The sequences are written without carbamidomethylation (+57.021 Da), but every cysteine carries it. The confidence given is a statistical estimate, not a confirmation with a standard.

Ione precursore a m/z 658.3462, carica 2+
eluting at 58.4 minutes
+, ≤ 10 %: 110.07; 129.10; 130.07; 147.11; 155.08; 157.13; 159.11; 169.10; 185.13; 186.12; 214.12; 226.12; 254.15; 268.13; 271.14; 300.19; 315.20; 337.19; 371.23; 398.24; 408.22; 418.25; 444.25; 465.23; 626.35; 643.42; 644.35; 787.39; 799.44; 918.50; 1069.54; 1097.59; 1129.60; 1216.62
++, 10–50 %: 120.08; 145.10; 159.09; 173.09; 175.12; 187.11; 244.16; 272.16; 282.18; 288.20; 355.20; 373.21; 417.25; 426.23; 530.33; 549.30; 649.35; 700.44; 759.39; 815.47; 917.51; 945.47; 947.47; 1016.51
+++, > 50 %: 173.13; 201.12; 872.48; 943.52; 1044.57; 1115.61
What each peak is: 129.10 -> y1-18, 147.11 -> y1, 159.09 -> imm. W, 159.11 -> a2, 169.10 -> b2-18, 187.11 -> b2, 244.16 -> y2, 254.15 -> SLA-18 internal, 272.16 -> SLA internal, 282.18 -> b3-18, 300.19 -> b3, 315.20 -> y3, 371.23 -> b4, 626.35 -> y6-18, 759.39 -> y7, 945.47 -> y8, 1016.51 -> y9, 1129.60 -> y10, 1216.62 -> y11
Potential peptides:
#1 VSLAWDESLAPK (99%)
Modified residues: none
Molecular formula: C60H94N14O19
Monoisotopic mass: 1314.6820 Da
Precursor error: -3.1 ppm
Matched intensity: 25%
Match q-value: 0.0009
Termini: one end was not made by the enzyme
Residues whose order the peaks leave open: D6-L9

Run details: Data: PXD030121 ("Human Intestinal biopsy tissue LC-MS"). Sample source (organism): Homo sapiens. Biopsy ground in liquid nitrogen, TCA/acetone precipitation, urea solubilisation, reduction/alkylation, trypsin digestion; EASY-nLC 1200 nanoflow LC, Orbitrap Exploris 480, label-free. Conditions of this sample: material: colon biopsy tissue; clinical group: severe ulcerative colitis; treatment: none (no infliximab history). The digesting enzyme was trypsin. Recorded with HCD fragmentation (instrument: Orbitrap Exploris 480).